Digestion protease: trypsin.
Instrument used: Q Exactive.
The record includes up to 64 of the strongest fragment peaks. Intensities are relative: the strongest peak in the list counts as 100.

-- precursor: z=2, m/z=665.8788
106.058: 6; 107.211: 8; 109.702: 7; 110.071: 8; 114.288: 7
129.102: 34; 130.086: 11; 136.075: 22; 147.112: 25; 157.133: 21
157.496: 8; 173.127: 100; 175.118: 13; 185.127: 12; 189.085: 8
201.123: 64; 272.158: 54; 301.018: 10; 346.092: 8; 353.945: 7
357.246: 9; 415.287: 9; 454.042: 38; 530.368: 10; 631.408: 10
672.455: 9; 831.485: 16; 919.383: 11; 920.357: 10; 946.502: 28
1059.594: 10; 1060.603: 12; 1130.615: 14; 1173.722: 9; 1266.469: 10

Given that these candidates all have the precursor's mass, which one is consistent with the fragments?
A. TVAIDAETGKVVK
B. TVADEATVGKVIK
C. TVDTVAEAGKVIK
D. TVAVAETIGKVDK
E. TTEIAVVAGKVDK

A

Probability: 99%
Peaks accounted for: 129.102 (y1-H2O+) | 130.086 (y1-NH3+) | 147.112 (y1+) | 157.133 (internal-AI-CO) | 173.127 (a2+) | 185.127 (internal-AI) | 201.123 (b2+) | 272.158 (b3+) | 530.368 (y5+) | 631.408 (y6+) | 831.485 (y8+) | 946.502 (y9+) | 1059.594 (y10+) | 1060.603 (y10+ 13C) | 1130.615 (y11+)